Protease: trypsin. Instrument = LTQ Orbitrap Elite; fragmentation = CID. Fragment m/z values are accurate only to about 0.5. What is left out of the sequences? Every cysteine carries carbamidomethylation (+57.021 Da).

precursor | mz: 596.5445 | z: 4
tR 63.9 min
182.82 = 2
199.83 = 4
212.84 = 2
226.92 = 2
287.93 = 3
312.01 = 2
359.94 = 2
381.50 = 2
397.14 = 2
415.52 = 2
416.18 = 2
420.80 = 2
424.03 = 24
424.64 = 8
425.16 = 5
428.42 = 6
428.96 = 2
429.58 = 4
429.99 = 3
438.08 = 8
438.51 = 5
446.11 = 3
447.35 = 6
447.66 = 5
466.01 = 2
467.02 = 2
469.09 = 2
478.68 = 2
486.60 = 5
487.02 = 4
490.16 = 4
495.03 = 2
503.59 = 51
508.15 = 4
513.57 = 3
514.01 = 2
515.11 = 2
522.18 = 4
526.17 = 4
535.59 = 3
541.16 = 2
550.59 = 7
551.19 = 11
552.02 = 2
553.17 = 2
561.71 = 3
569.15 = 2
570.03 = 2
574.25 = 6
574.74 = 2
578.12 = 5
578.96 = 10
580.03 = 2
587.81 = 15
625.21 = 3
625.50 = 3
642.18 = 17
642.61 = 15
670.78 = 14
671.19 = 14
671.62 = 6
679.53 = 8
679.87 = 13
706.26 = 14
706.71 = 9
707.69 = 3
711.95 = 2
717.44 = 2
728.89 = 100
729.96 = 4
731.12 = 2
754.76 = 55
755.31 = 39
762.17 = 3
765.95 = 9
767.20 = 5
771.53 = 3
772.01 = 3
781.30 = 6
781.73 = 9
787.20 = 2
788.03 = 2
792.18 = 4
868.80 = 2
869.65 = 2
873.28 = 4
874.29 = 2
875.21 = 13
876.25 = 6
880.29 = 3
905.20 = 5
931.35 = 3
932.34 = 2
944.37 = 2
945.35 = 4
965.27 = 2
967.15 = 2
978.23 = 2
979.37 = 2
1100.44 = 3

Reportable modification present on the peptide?
No modifications to list.

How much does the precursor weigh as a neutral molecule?
Subtract 1.00728 from the m/z and multiply the result by 4: 2382.149 Da.

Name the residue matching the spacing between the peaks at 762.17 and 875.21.
The gap equals 113.04 and corresponds to leucine or isoleucine (L/I), which has a residue mass of 113.08.

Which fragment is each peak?
y(11)++: 642.61
y(12)++: 670.78
y(13)++: 706.26
y(14)++: 754.76
y(14)+++: 503.59
y(18)+++: 679.87
y(19)+++: 728.89
b(6): 762.17
b(7): 875.21
b(7)++: 438.08
b(10): 1100.44
b(10)++: 551.19

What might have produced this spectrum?
AQFYHDLPAGPFYSFNRPGAK, probability 99%

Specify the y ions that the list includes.
y11, y12, y13, y14, y18 and y19.

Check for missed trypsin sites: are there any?
None present.